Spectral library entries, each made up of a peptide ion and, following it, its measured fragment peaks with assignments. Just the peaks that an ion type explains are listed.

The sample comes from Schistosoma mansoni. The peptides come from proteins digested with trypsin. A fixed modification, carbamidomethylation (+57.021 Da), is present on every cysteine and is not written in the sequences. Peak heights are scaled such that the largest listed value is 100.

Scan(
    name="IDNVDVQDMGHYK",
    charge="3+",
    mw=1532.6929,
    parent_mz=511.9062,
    peakList={110.07: (69, "imm(H)"), 129.10: (43, "y(1)-H2O"), 130.09: (20, "y(1)-NH3"), 136.08: (21, "imm(Y)"), 147.11: (22, "y(1)"), 167.09: (7, "GH-CO internal"), 186.12: (48, "NV-CO internal"), 187.11: (31, "VD-CO internal"), 195.09: (18, "GH internal"), 200.14: (7, "VQ-CO internal"), 201.12: (24, "a(2)"), 202.08: (5, "DN-CO internal"), 214.12: (17, "NV internal"), 215.10: (13, "VD internal"), 228.14: (14, "VQ internal"), 229.12: (29, "b(2)"), 230.08: (97, "DN internal"), 244.09: (9, "QD internal"), 273.14: (4, "HY-CO internal"), 301.13: (14, "HY internal"), 310.18: (26, "y(2)"), 326.13: (17, "MGH internal"), 329.15: (29, "DNV internal"), 343.16: (20, "b(3)"), 414.24: (7, "a(4)"), 428.21: (6, "NVDV internal"), 441.16: (8, "DMGH internal"), 442.23: (6, "b(4)"), 444.17: (20, "DNVD internal"), 447.24: (19, "y(3)"), 458.19: (7, "DVQD internal"), 489.19: (7, "MGHY internal"), 504.26: (45, "y(4)"), 539.25: (4, "b(5)-H2O"), 557.26: (15, "b(5)"), 635.30: (67, "y(5)"), 656.33: (5, "b(6)"), 750.32: (78, "y(6)"), 860.37: (9, "y(7)-H2O"), 861.36: (59, "y(7)-NH3"), 878.38: (47, "y(7)"), 959.44: (6, "y(8)-H2O"), 977.45: (34, "y(8)"), 1075.45: (9, "y(9)-NH3"), 1092.48: (100, "y(9)"), 1191.55: (6, "y(10)")}
)
Conf.: confident, 99%